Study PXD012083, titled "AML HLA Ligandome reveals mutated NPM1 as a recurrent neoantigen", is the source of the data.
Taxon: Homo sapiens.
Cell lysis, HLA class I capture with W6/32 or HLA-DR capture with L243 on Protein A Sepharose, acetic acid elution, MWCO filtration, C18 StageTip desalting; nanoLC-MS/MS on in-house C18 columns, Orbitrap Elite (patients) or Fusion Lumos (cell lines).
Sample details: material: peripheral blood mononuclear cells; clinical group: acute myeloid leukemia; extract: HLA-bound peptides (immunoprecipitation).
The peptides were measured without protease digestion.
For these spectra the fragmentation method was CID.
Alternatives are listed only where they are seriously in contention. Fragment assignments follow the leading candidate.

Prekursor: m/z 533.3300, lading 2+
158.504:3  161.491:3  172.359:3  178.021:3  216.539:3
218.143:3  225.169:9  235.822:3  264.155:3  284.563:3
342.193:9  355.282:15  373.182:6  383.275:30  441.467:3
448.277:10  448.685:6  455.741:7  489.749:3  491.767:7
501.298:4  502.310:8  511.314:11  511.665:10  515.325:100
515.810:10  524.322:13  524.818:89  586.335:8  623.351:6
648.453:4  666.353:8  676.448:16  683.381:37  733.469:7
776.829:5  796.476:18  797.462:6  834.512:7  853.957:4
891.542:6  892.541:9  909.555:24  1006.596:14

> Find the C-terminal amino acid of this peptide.
Arginine, R.

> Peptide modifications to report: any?
No, none to report.

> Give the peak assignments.
y6 (586.335); y7 +P (683.381); y7++ (342.193); y8 +L (796.476); y9 +L (909.555); b3 +RLL (383.275); b6 +PPV (676.448); b7 +G (733.469); b8 +T (834.512); b9 +G (891.542); y4-NH3 (373.182); y7-NH3 (666.353); a3 (355.282); a6 (648.453); precursor-H2O++ (524.322); precursor-NH3++ (524.818)

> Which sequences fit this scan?
RLLPPVGTGR
Assignment confidence: confident, 99%

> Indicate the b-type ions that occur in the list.
b3, b6, b7, b8 and b9.

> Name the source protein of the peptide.
Uridine-cytidine kinase-like 1 (UCKL1, Q9NWZ5), residues 46 to 55.